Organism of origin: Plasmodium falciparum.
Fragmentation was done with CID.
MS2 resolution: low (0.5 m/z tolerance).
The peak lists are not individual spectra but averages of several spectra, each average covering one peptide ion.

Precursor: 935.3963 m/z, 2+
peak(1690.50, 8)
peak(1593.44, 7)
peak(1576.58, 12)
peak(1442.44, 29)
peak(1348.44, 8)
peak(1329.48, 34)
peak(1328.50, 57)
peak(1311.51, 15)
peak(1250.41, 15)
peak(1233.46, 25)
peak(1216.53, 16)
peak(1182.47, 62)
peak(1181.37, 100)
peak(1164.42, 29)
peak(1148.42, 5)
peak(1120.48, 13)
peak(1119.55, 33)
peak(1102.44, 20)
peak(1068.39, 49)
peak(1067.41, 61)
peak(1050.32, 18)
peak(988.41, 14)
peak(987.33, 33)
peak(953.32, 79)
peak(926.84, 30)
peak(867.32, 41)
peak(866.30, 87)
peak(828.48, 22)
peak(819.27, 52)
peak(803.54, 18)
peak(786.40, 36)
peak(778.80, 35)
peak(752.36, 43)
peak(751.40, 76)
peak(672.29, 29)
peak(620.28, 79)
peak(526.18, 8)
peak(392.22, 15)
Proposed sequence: VVDNNFNNSDMNNNMK
Probability: 99%
Molecular formula: C74H116N24O29S2; Theoretical neutral mass: 1868.7781 Da; Intensity explained: 82%; Bonds covered: 10 of 15; Residues whose order the peaks leave open: V1-D3, N14-K16
Ions assigned: {"392.22": "y3", "620.28": "y5", "672.29": "b6-NH3", "751.40": "y6", "752.36": "y6 isotope", "778.80": "y13++", "786.40": "b7-NH3", "866.30": "y7", "867.32": "y7 isotope", "953.32": "y8", "1050.32": "y9-NH3", "1067.41": "y9", "1068.39": "y9 isotope", "1102.44": "b10-NH3", "1119.55": "b10", "1120.48": "b10 isotope", "1164.42": "y10-NH3", "1181.37": "y10", "1182.47": "y10 isotope", "1233.46": "b11-NH3", "1250.41": "b11", "1311.51": "y11-NH3", "1328.50": "y11", "1329.48": "y11 isotope", "1442.44": "y12"}